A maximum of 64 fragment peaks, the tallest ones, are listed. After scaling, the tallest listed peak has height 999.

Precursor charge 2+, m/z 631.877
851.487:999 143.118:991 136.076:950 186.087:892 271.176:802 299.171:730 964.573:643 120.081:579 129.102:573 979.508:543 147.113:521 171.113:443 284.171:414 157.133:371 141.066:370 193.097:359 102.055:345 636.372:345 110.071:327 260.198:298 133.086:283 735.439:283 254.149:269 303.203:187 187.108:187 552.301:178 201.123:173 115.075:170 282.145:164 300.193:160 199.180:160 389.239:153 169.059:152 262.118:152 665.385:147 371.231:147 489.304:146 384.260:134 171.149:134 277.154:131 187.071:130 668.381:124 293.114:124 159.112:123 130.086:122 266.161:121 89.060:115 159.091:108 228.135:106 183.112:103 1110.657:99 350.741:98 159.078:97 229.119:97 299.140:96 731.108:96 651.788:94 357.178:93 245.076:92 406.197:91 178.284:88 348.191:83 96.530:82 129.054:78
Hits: {"GGAILSVLYELK": "90%"}
Calculated monoisotopic mass: 1261.7282 Da
Bond coverage: 8 of 11
Organism: Helicobacter pylori
Neutral mass: 1261.739 Da
Residues the ladder does not order: G1-A3, S6-V7
Fragment ions:
102.055: imm. E
129.102: y1-H2O
130.086: y1-NH3
136.076: imm. Y
147.113: y1
186.087: b3
260.198: y2
271.176: a4
299.171: b4
300.193: int LSV
371.231: y3-H2O
389.239: y3
406.197: int LYE
552.301: y4
665.385: y5
851.487: y7
964.573: y8

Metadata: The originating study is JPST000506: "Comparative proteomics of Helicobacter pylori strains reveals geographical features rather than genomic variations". Digestion: trypsin.